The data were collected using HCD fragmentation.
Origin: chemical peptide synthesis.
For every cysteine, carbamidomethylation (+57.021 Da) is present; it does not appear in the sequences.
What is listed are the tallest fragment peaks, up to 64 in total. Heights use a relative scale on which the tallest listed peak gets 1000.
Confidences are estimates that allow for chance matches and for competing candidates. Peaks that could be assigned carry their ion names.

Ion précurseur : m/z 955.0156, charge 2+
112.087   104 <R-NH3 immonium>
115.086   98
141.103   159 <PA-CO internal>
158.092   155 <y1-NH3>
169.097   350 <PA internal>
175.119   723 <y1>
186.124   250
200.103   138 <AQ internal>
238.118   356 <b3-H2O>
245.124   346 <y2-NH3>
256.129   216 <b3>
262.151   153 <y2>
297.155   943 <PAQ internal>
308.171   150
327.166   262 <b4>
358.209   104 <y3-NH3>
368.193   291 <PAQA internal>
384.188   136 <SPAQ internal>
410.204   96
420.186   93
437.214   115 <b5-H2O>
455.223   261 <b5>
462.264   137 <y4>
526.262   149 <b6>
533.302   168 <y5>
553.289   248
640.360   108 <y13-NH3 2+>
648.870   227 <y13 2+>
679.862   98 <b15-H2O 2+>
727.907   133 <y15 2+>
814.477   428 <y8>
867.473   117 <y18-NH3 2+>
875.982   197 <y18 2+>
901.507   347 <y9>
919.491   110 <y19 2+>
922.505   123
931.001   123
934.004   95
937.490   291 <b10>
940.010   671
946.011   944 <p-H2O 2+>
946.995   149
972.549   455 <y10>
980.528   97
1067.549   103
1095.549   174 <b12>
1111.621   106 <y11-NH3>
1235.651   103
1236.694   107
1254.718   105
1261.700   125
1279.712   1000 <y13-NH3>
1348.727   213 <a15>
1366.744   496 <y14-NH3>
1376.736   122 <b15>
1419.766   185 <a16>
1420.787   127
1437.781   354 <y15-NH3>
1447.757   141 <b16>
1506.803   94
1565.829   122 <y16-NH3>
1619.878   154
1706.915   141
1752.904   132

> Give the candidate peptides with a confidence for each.
ASPAQASPARASPALASLSR
Match probability: 99%
Other possibilities: none found

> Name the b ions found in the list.
b3, b4, b5, b6, b10, b12, b15 and b16.

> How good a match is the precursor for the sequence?
Theory gives m/z 955.0161; the error is then -0.6 ppm.

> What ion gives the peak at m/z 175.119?
m/z 175.119 is labelled y1, which refers to the last residue (R), charge 1+.

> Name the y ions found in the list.
y1, y2, y4, y5, y8, y9, y10, y13, y15, y18 and y19.